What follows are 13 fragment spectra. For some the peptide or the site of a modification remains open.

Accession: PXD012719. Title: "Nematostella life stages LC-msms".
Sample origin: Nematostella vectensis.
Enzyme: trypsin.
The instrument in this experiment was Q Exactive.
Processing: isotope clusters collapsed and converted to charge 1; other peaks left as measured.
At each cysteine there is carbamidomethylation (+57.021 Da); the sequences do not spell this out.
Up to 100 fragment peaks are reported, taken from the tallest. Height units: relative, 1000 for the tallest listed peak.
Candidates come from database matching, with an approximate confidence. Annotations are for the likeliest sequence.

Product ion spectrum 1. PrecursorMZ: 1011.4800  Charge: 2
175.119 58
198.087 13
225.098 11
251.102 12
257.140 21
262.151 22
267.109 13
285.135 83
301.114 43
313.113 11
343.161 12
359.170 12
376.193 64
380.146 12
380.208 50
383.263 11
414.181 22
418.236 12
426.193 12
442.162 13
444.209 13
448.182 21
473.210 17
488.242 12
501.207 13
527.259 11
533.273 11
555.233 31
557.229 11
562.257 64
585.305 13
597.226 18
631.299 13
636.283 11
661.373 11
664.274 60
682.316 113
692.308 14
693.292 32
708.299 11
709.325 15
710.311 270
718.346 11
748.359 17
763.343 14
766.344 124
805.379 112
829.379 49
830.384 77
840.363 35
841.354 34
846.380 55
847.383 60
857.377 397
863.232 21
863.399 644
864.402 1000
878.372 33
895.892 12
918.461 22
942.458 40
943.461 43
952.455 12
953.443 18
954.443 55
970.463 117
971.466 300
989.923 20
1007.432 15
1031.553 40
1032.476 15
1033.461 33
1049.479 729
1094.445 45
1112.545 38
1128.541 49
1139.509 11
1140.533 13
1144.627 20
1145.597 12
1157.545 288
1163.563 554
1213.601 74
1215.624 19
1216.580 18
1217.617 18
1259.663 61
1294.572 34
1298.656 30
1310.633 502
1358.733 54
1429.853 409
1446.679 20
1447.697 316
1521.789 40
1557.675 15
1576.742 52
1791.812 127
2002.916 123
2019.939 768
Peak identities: -
Assignment: no confident match

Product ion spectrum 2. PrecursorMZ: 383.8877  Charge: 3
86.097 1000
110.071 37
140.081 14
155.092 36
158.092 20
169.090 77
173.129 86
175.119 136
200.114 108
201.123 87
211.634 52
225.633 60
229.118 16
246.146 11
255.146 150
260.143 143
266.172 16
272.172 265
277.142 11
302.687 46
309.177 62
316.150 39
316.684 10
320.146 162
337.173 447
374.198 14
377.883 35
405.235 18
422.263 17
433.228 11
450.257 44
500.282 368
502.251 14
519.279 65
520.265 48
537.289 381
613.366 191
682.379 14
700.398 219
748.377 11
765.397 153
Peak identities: -
Assignment: no peptide assigned

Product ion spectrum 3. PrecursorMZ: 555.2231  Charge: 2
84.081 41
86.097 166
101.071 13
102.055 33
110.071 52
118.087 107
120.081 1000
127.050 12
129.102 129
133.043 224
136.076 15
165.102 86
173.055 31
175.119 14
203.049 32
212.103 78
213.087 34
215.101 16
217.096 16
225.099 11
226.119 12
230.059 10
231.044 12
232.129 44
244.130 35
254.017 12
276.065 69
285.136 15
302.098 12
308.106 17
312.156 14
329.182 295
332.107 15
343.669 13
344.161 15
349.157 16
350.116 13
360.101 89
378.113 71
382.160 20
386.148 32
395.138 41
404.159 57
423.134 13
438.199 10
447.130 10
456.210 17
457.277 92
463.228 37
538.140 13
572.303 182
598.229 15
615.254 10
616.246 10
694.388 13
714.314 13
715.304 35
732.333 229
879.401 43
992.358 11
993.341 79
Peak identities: -
Assignment: none found

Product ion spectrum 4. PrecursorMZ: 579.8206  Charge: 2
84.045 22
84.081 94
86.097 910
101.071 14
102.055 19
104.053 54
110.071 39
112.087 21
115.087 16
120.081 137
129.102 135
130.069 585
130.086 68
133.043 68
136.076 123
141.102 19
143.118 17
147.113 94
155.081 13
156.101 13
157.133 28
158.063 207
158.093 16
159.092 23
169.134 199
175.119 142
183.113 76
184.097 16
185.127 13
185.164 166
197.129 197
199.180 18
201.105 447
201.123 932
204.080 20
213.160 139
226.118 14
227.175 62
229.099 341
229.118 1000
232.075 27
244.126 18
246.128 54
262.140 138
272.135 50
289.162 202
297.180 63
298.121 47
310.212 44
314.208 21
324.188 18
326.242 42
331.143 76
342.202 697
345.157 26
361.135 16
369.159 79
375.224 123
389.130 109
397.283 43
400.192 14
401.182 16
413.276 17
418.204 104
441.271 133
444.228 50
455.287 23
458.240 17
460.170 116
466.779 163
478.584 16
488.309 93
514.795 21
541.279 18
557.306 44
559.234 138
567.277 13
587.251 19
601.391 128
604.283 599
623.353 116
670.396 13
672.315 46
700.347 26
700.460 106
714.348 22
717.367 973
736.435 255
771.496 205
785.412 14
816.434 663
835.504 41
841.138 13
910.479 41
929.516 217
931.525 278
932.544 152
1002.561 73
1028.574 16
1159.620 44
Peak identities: -
Assignment: no confident match

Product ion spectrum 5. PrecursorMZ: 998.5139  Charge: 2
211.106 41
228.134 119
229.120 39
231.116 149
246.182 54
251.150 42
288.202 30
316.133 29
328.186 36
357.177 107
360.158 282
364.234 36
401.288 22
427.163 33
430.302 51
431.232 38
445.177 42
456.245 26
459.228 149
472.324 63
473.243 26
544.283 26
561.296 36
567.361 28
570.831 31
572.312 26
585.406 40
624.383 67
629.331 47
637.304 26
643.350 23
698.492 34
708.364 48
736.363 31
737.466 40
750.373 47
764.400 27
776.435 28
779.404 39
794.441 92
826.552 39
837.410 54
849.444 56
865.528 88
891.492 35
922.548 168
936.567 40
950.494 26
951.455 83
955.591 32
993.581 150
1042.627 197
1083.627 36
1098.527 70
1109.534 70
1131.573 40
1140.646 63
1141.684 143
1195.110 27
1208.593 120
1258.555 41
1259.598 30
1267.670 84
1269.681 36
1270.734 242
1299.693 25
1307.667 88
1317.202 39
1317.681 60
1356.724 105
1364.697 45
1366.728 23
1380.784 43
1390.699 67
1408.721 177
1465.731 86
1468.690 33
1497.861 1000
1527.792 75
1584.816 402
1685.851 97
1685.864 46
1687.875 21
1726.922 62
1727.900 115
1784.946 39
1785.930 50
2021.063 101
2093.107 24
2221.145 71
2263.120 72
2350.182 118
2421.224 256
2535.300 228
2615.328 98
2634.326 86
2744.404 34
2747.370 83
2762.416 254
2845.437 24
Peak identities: -
Assignment: no peptide assigned

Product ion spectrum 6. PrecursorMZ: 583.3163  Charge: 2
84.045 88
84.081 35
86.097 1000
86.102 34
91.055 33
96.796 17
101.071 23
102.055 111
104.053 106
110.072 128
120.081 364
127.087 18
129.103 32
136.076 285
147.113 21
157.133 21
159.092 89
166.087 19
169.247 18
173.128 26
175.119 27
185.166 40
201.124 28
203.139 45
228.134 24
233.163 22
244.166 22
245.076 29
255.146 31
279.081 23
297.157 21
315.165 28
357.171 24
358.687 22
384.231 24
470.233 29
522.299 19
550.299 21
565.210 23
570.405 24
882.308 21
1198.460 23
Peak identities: -
Assignment: no peptide assigned

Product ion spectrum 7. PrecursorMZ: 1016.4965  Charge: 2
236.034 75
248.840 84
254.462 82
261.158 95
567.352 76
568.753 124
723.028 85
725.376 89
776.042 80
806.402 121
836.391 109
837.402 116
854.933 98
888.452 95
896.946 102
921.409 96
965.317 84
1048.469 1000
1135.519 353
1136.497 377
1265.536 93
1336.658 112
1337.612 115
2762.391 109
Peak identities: -
Assignment: no confident match

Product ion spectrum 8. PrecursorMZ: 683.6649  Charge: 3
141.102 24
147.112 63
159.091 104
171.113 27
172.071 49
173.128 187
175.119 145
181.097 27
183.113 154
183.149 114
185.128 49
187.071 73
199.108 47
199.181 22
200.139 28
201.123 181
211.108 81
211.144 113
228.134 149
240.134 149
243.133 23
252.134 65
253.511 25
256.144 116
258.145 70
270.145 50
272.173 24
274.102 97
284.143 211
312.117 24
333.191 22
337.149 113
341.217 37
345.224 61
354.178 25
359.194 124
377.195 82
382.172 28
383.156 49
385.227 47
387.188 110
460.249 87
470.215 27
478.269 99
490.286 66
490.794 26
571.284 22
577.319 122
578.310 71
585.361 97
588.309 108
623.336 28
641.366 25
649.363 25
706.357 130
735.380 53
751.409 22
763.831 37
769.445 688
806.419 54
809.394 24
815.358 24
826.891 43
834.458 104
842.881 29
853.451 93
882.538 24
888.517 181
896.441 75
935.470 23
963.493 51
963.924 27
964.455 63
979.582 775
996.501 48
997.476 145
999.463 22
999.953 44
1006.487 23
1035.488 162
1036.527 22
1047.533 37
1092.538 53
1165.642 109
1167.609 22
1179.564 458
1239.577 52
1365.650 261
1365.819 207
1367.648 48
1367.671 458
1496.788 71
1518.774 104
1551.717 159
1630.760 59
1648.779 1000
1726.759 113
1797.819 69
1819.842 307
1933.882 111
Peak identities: 1518.774 = y13 | 896.441 = y16++ | 1797.819 = b16-H2O | 147.112 = y1 | 383.156 = b4-NH3 | 1047.533 = y9 | 842.881 = b15-H2O++ | 382.172 = b4-H2O | 312.117 = b3-NH3
Assignment: QEAAMEQTINTAREELSK
Confidence in the match: 0.25
Also possible: none of these (0.75)

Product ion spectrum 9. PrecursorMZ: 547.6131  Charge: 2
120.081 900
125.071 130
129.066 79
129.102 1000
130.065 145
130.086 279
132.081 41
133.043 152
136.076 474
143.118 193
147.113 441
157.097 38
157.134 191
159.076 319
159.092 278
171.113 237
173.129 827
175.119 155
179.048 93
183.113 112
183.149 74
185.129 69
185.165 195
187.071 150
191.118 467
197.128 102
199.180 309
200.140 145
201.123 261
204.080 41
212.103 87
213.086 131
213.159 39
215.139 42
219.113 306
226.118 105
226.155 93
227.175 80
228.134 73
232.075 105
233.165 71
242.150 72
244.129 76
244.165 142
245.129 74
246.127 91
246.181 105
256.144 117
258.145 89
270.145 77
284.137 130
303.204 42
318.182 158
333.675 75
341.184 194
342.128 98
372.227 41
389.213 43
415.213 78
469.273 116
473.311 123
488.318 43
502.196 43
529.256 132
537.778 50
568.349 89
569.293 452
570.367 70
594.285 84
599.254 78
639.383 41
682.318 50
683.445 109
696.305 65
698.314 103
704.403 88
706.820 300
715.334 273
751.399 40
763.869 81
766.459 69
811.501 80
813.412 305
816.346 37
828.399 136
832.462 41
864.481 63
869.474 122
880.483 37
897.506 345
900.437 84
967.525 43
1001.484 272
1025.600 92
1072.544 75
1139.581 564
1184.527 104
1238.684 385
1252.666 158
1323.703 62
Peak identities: -
Assignment: no reliable match

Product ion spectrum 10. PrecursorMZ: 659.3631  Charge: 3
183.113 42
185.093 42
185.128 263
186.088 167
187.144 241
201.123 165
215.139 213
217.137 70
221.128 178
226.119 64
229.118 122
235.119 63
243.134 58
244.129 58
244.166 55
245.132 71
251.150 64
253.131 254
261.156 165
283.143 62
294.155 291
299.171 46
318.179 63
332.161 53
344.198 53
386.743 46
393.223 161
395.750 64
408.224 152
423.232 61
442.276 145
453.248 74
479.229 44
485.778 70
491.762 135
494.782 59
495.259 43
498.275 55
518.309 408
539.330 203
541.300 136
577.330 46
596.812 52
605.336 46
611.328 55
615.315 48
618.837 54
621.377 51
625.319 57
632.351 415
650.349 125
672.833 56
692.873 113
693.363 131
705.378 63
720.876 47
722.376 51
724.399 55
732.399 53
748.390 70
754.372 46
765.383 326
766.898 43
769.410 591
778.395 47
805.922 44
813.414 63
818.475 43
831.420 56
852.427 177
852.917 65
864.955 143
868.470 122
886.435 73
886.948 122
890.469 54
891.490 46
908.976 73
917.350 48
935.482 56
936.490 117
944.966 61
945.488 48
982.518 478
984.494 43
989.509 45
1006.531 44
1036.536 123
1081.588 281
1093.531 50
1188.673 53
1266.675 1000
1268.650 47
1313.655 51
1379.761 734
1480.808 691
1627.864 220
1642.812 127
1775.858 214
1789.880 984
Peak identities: 1379.761 = y13 | 1480.808 = y14 | 769.410 = b8 | 1627.864 = b16-H2O | 541.300 = y5-NH3 | 650.349 = b7-H2O | 732.399 = y14-NH3++
Assignment: [-17.0265]-QAISLTATLENVPPNLGVR
Confidence in the match: 0.20
Also possible: QVSQLSTLINM[+15.9949]LIGDLSK (0.10); none of these (0.70)

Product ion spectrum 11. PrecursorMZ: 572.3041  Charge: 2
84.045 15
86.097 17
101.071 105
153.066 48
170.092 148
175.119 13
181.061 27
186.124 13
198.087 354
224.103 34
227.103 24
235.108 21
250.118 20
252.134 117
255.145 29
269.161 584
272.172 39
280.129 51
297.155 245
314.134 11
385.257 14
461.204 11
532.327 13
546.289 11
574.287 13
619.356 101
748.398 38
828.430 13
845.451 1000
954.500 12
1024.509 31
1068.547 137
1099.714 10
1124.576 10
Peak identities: -
Assignment: unknown

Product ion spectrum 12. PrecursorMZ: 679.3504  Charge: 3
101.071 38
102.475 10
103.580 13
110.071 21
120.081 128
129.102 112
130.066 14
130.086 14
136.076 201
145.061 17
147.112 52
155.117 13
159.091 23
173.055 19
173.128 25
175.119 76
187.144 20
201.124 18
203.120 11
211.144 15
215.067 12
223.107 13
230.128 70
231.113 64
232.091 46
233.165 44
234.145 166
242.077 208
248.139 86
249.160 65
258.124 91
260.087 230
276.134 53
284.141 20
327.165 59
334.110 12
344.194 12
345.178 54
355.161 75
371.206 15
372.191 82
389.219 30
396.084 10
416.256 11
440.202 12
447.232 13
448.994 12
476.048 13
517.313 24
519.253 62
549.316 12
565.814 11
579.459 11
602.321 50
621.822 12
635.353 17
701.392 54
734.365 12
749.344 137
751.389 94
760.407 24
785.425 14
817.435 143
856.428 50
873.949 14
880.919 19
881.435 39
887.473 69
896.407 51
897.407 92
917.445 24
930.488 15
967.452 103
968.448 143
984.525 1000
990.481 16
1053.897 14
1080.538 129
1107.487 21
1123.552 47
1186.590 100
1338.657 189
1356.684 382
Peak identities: -
Assignment: no peptide assigned

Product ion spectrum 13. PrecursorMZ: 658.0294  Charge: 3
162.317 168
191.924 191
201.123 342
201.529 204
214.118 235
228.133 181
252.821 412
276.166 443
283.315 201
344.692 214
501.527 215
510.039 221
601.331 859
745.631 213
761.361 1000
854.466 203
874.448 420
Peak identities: 761.361 = y6 | 601.331 = y5 | 276.166 = y2 | 874.448 = y7 | 201.123 = b2 | 854.466 = b9-H2O
Assignment: SLATALLDSLLLCPIDTR
Confidence in the match: 0.90